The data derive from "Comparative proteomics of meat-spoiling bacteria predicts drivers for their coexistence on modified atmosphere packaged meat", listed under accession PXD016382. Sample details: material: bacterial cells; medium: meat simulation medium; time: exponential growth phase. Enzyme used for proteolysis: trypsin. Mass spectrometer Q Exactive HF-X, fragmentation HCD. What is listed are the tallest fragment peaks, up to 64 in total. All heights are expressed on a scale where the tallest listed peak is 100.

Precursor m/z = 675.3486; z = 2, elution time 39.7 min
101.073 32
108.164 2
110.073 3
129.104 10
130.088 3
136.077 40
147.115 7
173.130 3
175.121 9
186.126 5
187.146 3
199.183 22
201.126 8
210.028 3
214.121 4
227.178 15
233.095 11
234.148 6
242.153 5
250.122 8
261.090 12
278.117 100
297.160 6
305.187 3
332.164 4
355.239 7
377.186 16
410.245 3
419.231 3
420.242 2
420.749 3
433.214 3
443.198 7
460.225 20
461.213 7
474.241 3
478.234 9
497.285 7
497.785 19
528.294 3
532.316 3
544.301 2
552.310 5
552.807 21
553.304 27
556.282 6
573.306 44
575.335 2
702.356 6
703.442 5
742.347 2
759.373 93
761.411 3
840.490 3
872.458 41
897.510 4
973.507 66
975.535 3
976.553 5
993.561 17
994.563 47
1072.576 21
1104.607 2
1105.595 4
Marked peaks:
| m/z | ion |
|---|---|
| 175.121 | y1 |
| 573.306 | y5 |
| 702.356 | y6 |
| 759.373 | y7 |
| 872.458 | y8 |
| 973.507 | y9 |
| 1072.576 | y10 |
| 278.117 | b2 |
| 377.186 | b3 |
| 478.234 | b4 |
| 556.282 | y5-NH3 |
| 742.347 | y7-NH3 |
| 261.090 | b2-NH3 |
| 460.225 | b4-H2O |
| 461.213 | b4-NH3 |
| 250.122 | a2 |
| 173.130 | internal VT-CO |
| 186.126 | internal NV-CO |
| 201.126 | internal VT |
| 214.121 | internal NV |
| 136.077 | Imm-Y |
Proposed peptides:
* YNVTIGEPTAER - 99%
Formula: C58H92N16O21 | Calculated mass: 1348.6623 Da | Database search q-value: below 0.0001 | Order not shown by the fragments: Y1-N2, P8-E11
Apparently also in the isolation window: LLQPGHGILNASK, 2+, precursor 674.40. Ions: y1 147.115, b2 227.178, y2 234.148, y3 305.187, b3 355.239, y4 419.231, y5 532.316, y10 993.561